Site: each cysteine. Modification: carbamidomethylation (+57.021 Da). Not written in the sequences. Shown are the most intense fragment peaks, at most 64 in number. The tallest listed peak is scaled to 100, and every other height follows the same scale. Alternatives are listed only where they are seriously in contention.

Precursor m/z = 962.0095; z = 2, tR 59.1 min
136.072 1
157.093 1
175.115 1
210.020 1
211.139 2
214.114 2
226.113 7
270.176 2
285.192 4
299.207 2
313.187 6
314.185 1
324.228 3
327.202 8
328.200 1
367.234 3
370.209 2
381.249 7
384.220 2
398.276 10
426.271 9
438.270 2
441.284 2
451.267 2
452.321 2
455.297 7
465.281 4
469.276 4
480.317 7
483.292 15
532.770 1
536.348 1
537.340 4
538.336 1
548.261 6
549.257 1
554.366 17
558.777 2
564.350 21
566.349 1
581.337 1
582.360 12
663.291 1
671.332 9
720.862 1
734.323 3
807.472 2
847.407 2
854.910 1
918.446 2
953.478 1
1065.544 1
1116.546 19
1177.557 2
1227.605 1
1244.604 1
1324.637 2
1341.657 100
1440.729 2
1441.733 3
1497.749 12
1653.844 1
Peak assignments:
  548.261 y(5)
  663.291 y(6) +D
  734.323 y(7) +A
  847.407 y(8) +I
  918.446 y(9) +A
  1116.546 y(11) +PT
  558.777 y(11)²⁺
  1244.604 y(12) +Q
  1341.657 y(13) +P
  671.332 y(13)²⁺
  1440.729 y(14) +V
  720.862 y(14)²⁺
  1497.749 y(15) +G
  1653.844 y(17) +GV
  327.202 b(4)
  426.271 b(5) +V
  483.292 b(6) +G
  582.360 b(7) +V
  807.472 b(9) +PQ
  1324.637 y(13)-NH3
  465.281 b(6)-H2O
  564.350 b(7)-H2O
  299.207 a(4)
  398.276 a(5)
  455.297 a(6)
  554.366 a(7)
  313.187 int GVGV
  1441.733 y(14) M+1
Proposed peptides:
#1 GVLGVGVPQPTAIADCAAAR: very high
Chemical formula: C82H139N25O26S; Share of listed intensity explained: 78%; Bond coverage: 12 of 19; From protein: IMP dehydrogenase subunit (guaB, P73853); Protein positions: 226-245; Measured neutral mass: 1922.004 Da

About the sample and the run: This sample is of Synechocystis sp. PCC 6803 substr. GT-S origin. The study aims to model the structure of the cyanobacterial phycobilisome core and its coupling to the photosystems. Isolated phycobilisome core preparations were cross-linked with an isotope-coded cross-linker, and the cross-links were identified by mass spectrometry. The cross-link restraints were combined with homology modeling. Conditions of this sample: treatment: BS3 chemical cross-linking. Protein cleavage by trypsin. The instrument was Q Exactive HF.